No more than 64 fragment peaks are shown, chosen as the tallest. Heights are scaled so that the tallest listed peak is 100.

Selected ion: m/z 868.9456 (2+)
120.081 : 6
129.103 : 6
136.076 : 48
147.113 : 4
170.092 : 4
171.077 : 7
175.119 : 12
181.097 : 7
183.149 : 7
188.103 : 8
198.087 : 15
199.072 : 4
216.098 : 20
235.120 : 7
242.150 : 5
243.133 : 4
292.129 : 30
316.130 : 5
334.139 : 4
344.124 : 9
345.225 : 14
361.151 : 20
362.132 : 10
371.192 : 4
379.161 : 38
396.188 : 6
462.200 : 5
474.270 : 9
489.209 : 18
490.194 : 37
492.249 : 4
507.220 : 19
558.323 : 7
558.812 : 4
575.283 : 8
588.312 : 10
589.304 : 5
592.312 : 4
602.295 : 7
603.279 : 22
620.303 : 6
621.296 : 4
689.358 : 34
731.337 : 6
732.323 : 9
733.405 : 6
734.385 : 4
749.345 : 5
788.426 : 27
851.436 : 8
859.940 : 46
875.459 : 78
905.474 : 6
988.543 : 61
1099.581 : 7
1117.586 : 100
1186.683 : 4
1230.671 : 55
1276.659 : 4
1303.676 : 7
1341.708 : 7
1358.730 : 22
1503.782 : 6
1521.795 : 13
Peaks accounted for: y1 (175.119), y3 (345.225), y4 (474.270), y5 (588.312), y6 (689.358), y7 (788.426), y8 (875.459), y9 (988.543), y10 (1117.586), y11 (1230.671), y12 (1358.730), y13 (1521.795), b2 (216.098), b3 (379.161), b4 (507.220), b5 (620.303), b6 (749.345), y10-18 (1099.581), y12-17 (1341.708), y13-18 (1503.782), b2-18 (198.087), b2-17 (199.072), b3-18 (361.151), b3-17 (362.132), b4-18 (489.209), b4-17 (490.194), b5-18 (602.295), b5-17 (603.279), b6-18 (731.337), b6-17 (732.323), a2 (188.103), a5 (592.312), prec-18^2+ (859.940), int(QI) (242.150), int(IE) (243.133), int(YQ) (292.129), int(QIE) (371.192), int(SYQI) (492.249), imm Y (136.076)
Best hit: QSYQIELSVTNEGLR
Assignment confidence: 99%
PTMs: none; Mass error: +1.5 ppm; Intensity explained: 85%; Backbone bonds with an ion: 12 of 14; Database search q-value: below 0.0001; Measured neutral mass: 1735.877 Da; Residues whose order the peaks leave open: Q1-S2, G13-L14

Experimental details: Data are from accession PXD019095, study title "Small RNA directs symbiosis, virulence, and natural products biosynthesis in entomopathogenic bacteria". Sample organism: Photorhabdus laumondii. Enzyme: trypsin. Spectrometer: Q Exactive.